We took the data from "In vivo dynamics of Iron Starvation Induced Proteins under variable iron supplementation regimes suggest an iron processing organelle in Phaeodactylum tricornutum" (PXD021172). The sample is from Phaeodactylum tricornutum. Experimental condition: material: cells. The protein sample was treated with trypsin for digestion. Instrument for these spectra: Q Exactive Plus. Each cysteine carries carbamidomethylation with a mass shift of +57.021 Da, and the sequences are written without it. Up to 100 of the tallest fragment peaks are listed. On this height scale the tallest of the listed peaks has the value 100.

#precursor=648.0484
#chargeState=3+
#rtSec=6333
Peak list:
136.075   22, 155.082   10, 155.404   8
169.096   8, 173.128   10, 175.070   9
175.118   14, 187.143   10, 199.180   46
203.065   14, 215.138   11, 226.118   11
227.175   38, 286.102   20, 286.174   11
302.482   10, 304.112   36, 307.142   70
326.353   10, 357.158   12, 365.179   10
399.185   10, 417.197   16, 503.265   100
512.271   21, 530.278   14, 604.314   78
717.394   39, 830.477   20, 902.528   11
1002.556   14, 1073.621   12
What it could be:
  SDTLLLLLATALITPVCK [firm]
Theoretical neutral mass: 1941.1220 Da | Explained intensity: 81% | Cleavages seen: 10 of 17 | Organism: Phaeodactylum tricornutum | Precursor neutral mass: 1941.123 Da
Annotation:
| m/z | ion |
|---|---|
| 307.14 | y2 |
| 503.27 | y4 |
| 604.31 | y5 |
| 717.39 | y6 |
| 830.48 | y7 |
| 1002.56 | y9 |
| 203.07 | b2 |
| 304.11 | b3 |
| 417.20 | b4 |
| 530.28 | b5 |
| 286.10 | b3-H2O |
| 399.19 | b4-H2O |
| 512.27 | b5-H2O |
| 175.07 | a2 |
| 187.14 | TL-CO internal |
| 199.18 | LL-CO internal |
| 215.14 | TL internal |
| 227.18 | LL internal |
| 286.17 | LAT internal |
| 357.16 | PVC internal |